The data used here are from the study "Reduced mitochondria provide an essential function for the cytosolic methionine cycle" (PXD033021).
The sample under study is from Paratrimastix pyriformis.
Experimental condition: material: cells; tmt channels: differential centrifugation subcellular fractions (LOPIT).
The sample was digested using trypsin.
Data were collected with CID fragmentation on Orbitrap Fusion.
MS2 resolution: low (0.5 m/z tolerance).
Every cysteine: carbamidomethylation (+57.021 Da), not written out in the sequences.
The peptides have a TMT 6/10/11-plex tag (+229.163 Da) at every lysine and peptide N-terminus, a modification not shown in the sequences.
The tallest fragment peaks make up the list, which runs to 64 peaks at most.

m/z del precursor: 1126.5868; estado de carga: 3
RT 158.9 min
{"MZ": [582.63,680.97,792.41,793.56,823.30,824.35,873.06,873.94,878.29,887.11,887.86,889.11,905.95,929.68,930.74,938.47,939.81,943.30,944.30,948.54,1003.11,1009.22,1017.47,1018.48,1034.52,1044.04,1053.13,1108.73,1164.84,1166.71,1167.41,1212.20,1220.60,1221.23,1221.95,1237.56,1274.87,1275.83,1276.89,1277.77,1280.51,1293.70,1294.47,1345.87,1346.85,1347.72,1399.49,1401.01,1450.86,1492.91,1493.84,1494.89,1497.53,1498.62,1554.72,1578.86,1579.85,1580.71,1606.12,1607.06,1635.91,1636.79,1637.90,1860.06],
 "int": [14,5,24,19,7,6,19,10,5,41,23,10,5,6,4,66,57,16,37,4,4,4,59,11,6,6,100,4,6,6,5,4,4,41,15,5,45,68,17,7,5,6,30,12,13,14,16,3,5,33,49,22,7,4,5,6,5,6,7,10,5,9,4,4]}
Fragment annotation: 582.63 y5, 792.41 y7, 1274.87 y12, 1345.87 y13, 1492.91 y14, 1606.12 y15, 1220.60 y23^2+, 938.47 b6, 1578.86 b12, 1635.91 b13, 887.11 b14^2+, 943.30 b15^2+, 1017.47 b16^2+, 1293.70 b22^2+, 1579.85 b12 isotope
Likeliest peptide: DSFMLDPETLAEGHIFAPGSQIPLPVNPR
Match confidence: 90%
PTMs: only the fixed ones
Calculated mass: 3376.7329 Da
Mass error: +1.7 ppm
Explained intensity: 32%
Bonds covered: 9 of 28
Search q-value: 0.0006
Organism: Paratrimastix pyriformis
Observed mass: 3376.739 Da
Order not shown by the fragments: D1-D6, P7-E12, P18-I22, P23-L24, P25-R29